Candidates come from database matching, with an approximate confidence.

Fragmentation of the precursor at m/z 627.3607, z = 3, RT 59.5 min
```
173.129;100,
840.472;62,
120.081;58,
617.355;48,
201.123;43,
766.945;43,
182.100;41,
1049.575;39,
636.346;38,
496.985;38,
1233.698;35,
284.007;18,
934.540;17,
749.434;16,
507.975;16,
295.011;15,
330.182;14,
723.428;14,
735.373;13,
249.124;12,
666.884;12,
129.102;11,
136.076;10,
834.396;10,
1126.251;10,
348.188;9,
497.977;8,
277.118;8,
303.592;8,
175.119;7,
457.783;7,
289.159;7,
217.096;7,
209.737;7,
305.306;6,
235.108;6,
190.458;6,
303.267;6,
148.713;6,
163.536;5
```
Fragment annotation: immonium F 120.081, immonium Y 136.076, a(2)+ 173.129, y(1)+ 175.119, b(2)+ 201.123, internal-FS-H2O 217.096, internal-FS 235.108, y(3)+ 289.159, b(3)-H2O+ 330.182, b(3)+ 348.188, y(12)++ 617.355, y(6)+ 636.346, y(13)++ 666.884, y(14)++ 723.428, y(7)+ 749.434, y(15)++ 766.945, y(16)++ 840.472, y(9)+ 934.540, y(10)+ 1049.575, y(12)+ 1233.698
Possible sequences:
- SLFSLVALDGKLYALGGR	99%
PTMs: none | Calculated mass: 1879.0567 Da | Precursor error: +1.9 ppm | Backbone bonds with an ion: 11 of 17 | Order not fixed by the main ion series: S1-L2, A7-L8, G10-K11, Y13-L15

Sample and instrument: The sample is from Homo sapiens. The digestion used trypsin. These are HCD spectra.